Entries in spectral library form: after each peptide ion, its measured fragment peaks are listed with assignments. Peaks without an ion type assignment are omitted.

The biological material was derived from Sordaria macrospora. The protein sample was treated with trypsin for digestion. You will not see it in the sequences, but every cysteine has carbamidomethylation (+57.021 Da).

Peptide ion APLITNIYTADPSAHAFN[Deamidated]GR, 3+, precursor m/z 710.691
169.097 27 b2
183.148 11 internal PL-CO
200.139 6 internal NI-CO
211.144 16 internal PL
216.097 19 internal TN
228.134 5 internal NI
232.140 54 y2
265.117 7 internal YT
282.181 35 b3
324.228 8 internal PLI
329.183 17 internal ITN
347.167 14 y3
351.669 7 y6++
367.270 13 a4
395.264 10 b4
425.278 7 internal PLIT
442.264 6 internal LITN
479.229 62 y9++
494.231 13 y4
565.271 23 y5
572.262 8 y11++
610.353 5 b6
622.783 10 y12++
702.329 18 y6
704.319 22 y13++
723.439 8 b7
760.851 6 y14++
773.367 8 y7
860.400 8 y8
868.406 11 y16++
957.452 100 y9
1072.486 16 y10
1143.517 20 y11
1244.573 27 y12
1407.621 25 y13
Confidence in the match: 99%